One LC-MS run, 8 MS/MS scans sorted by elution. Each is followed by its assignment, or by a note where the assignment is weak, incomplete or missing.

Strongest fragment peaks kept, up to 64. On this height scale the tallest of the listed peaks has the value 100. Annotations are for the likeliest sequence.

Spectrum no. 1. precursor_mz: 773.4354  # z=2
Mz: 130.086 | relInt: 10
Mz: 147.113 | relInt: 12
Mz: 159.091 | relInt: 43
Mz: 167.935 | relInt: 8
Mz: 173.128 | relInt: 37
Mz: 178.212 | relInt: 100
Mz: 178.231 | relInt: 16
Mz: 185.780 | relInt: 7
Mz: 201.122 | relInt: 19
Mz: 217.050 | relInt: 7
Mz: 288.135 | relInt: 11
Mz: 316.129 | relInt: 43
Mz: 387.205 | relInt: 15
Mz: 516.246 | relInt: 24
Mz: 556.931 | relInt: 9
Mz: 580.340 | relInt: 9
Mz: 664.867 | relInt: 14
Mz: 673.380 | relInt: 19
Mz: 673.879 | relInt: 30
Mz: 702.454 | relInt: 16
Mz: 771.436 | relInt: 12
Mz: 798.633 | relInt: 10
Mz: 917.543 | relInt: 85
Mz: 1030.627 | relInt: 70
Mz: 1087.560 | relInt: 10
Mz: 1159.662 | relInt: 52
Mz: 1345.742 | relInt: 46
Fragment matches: 147.11 = y1 +K, 702.45 = y5, 917.54 = y7 +SQ, 1030.63 = y8 +I, 1159.66 = y9 +E, 580.34 = y9^2, 1345.74 = y10 +W, 673.38 = y10^2, 201.12 = b2 +TV, 387.21 = b3 +W, 516.25 = b4 +E, 130.09 = y1-17, 664.87 = y10-17^2, 173.13 = a2, 288.14 = int WE-28, 316.13 = int WE, 159.09 = Imm-W, 673.88 = y10^2 isotope
Match: TVWEISQK[GG]TVLK (high, 99%)
Modifications: a diglycine remnant of ubiquitin on K8; Explained intensity: 76%; Bond coverage: 6 of 11; Species: Homo sapiens; Precursor neutral mass: 1544.856 Da

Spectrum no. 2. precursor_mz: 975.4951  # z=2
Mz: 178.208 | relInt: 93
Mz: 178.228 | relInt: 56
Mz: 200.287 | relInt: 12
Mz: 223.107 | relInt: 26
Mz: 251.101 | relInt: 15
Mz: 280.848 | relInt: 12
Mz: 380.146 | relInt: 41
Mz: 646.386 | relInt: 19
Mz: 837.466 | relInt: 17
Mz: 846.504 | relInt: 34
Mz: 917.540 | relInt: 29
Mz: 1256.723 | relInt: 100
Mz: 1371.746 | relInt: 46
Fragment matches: 646.39 = y5, 846.50 = y7 +SL, 917.54 = y8 +A, 1256.72 = y11 +PEI, 1371.75 = y12 +D, 251.10 = b2 +SY, 380.15 = b3 +E, 223.11 = a2
Match: SYEAQDPEIASLSGK[GG]LK (fairly high, 85%); SYEAQDPEIASLSGKLK[GG] (very low, 5%)
The peaks do not settle the modification site.
Modifications: a diglycine remnant of ubiquitin on K15; Explained intensity: 62%; Bond coverage: 7 of 16; Species: Homo sapiens; Precursor neutral mass: 1948.976 Da

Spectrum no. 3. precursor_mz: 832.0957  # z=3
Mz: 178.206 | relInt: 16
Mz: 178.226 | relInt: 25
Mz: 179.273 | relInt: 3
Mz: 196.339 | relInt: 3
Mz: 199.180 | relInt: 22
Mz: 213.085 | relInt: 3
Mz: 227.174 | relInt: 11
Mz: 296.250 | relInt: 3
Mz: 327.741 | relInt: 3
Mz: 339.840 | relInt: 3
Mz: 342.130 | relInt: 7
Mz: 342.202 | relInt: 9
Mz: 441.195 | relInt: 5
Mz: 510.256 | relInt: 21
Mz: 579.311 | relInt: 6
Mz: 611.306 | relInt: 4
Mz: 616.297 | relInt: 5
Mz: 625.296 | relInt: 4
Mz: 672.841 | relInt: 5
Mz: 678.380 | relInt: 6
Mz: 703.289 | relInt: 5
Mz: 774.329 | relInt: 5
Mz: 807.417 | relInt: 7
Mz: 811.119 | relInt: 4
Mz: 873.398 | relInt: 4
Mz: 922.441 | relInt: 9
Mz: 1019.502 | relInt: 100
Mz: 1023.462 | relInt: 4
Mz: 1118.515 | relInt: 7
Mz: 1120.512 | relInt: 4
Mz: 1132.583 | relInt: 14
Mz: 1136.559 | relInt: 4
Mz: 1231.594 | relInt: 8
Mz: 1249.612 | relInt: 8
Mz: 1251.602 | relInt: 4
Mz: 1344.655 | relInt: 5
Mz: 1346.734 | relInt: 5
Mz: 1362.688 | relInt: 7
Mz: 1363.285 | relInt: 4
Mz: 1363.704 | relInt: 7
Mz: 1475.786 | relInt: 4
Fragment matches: 579.31 = y5, 678.38 = y6 +V, 807.42 = y7 +E, 922.44 = y8 +D, 1019.50 = y9 +P, 510.26 = y9^2, 1132.58 = y10 +I, 1346.73 = y12 +TL, 227.17 = b2 +IL, 342.20 = b3 +D, 1249.61 = b10, 625.30 = b10^2, 1362.69 = b11 +L, 1475.79 = b12 +I, 1231.59 = b10-18, 616.30 = b10-18^2, 1344.66 = b11-18, 672.84 = b11-18^2, 199.18 = a2, 213.09 = int PD, 342.13 = int PDE, 441.20 = int PDEV, 703.29 = int PDEVFD
Match: ILDYSDK[GG]QATLIPDEVFDAVK (high, 99%)
Modifications: a diglycine remnant of ubiquitin on K7; Explained intensity: 72%; Bond coverage: 10 of 20; Species: Homo sapiens; Precursor neutral mass: 2493.265 Da

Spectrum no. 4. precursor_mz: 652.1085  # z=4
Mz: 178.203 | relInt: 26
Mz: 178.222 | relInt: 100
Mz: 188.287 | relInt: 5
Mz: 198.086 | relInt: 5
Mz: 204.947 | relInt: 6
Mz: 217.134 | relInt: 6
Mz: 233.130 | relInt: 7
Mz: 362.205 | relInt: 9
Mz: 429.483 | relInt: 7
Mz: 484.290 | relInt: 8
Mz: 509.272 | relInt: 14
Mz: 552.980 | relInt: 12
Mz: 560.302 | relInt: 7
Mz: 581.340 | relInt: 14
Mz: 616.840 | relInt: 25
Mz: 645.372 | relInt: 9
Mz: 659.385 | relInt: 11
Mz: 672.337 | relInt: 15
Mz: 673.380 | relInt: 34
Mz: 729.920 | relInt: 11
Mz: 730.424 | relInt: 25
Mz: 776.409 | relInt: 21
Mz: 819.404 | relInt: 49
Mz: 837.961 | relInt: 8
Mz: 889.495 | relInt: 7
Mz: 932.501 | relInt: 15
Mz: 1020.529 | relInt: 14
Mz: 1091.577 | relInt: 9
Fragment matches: 362.21 = y3 +NTK, 509.27 = y4 +F, 672.34 = y5 +Y, 819.40 = y6 +F, 932.50 = y7 +L, 484.29 = b3 +IK[GG]Q, 616.84 = b11^2, 673.38 = b12^2 +L, 729.92 = b13^2 +L, 645.37 = b17^3
Match: IK[GG]QLGSHSPVALLNTLFYFNTK (fairly high, 90%)
Modifications: a diglycine remnant of ubiquitin on K2; Explained intensity: 39%; Bond coverage: 9 of 21; Species: Homo sapiens; Precursor neutral mass: 2604.405 Da

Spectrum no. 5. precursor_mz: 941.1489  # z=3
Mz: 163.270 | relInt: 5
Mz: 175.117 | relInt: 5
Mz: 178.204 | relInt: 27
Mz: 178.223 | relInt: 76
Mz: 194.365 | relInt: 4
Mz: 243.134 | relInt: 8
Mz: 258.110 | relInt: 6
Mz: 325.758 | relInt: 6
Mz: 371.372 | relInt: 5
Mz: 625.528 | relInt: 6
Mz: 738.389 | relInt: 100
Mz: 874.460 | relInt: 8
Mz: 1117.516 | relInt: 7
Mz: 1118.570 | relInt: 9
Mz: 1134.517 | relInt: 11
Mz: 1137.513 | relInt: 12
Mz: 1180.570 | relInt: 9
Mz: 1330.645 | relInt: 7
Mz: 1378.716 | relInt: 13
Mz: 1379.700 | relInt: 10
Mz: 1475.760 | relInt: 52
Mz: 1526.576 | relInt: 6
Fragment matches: 175.12 = y1 +R, 874.46 = y7, 1378.72 = y11, 1475.76 = y12 +P, 738.39 = y12^2, 243.13 = b2 +EL, 1134.52 = b9, 258.11 = int QE
Match: ELFQEMNIELVPPYMIASK[GG]EAVR (fairly high, 90%)
Modifications: a diglycine remnant of ubiquitin on K19; Explained intensity: 52%; Bond coverage: 6 of 22; Species: Homo sapiens; Precursor neutral mass: 2820.425 Da

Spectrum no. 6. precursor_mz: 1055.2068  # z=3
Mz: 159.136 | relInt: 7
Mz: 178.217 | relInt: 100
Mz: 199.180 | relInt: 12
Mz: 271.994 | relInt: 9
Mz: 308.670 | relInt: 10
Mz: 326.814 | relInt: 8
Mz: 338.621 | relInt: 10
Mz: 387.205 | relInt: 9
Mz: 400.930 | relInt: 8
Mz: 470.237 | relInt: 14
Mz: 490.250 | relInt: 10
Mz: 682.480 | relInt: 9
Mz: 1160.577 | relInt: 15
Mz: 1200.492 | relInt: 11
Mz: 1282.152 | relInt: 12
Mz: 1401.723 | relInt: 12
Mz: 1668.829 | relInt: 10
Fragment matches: 1160.58 = y9, 1401.72 = y11 +LQ, 1282.15 = y22^2, 387.21 = b3 +IIC[Carbamidomethyl], 470.24 = b4-18, 199.18 = a2
Match: IIC[Carbamidomethyl]TITPVSFDETLTALQFASTAK[GG]YMK (low, 60%)
Precursor neutral mass: 3162.599 Da

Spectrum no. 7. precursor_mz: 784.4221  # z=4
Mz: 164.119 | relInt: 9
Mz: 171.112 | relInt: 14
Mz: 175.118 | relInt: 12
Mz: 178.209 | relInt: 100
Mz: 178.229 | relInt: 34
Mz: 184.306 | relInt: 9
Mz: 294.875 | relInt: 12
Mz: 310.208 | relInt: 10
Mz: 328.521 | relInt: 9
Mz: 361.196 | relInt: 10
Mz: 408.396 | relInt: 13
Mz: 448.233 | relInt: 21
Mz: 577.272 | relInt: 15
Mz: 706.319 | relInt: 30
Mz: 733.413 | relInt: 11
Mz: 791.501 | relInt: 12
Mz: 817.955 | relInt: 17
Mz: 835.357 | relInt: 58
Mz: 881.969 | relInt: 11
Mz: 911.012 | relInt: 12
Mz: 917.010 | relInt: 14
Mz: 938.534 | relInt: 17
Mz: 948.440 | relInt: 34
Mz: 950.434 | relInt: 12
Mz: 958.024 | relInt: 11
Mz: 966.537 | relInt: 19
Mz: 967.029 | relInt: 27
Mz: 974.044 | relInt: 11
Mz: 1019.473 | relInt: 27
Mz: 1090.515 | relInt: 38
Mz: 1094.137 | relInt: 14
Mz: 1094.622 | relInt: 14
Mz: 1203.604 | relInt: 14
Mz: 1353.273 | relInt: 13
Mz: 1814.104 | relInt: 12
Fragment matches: 175.12 = y1 +R, 361.20 = y2 +W, 448.23 = y3 +S, 577.27 = y4 +E, 706.32 = y5 +E, 835.36 = y6 +E, 948.44 = y7 +L, 1019.47 = y8 +A, 1090.52 = y9 +A, 1203.60 = y10 +L, 171.11 = b2 +AV, 817.96 = b15^2, 966.54 = b18^2 +PSL, 1094.14 = b21^2 +LAA, 950.43 = b10-18, 958.02 = b18-17^2
Match: AVMSNLSAHGVK[GG]LVLPSLLAALEEESWR (fairly high, 90%)
Modifications: a diglycine remnant of ubiquitin on K12; Explained intensity: 50%; Bond coverage: 12 of 27; Species: Homo sapiens; Precursor neutral mass: 3133.659 Da

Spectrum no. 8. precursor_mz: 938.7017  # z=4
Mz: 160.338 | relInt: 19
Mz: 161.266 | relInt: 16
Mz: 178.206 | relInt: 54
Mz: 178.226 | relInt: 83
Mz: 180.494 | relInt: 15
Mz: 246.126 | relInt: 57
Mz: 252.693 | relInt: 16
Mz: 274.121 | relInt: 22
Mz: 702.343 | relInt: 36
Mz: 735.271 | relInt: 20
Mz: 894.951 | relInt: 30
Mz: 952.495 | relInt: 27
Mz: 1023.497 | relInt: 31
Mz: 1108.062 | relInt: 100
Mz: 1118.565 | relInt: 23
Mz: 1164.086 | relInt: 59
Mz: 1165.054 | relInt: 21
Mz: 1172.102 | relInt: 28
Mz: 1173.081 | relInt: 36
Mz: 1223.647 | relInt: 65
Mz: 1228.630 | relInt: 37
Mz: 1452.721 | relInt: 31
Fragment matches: 702.34 = y6, 952.50 = y8 +HL, 1108.06 = y18^2, 1172.10 = y19^2 +Q, 1228.63 = y20^2 +L, 1452.72 = y24^2, 274.12 = b2 +C[Carbamidomethyl]I, 735.27 = b6, 246.13 = a2
Match: C[Carbamidomethyl]IESNMLTDMTLQGIEQISK[GG]VYMHLPQTDNK (fairly high, 90%)
Modifications: carbamidomethylation on C1 and a diglycine remnant of ubiquitin on K20; Explained intensity: 43%; Bond coverage: 8 of 30; Species: Homo sapiens; Precursor neutral mass: 3750.778 Da

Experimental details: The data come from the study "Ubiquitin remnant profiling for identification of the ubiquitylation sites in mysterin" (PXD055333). Sample source (organism): Homo sapiens. The sample: strain: HEK293T; material: cells; genotype: mysterin RING finger mutant (H4014N) overexpression; extract: K-ε-GG ubiquitin remnant peptide enrichment. The peptides result from digestion with trypsin. Fragmentation by HCD; spectra measured on Orbitrap Fusion Lumos.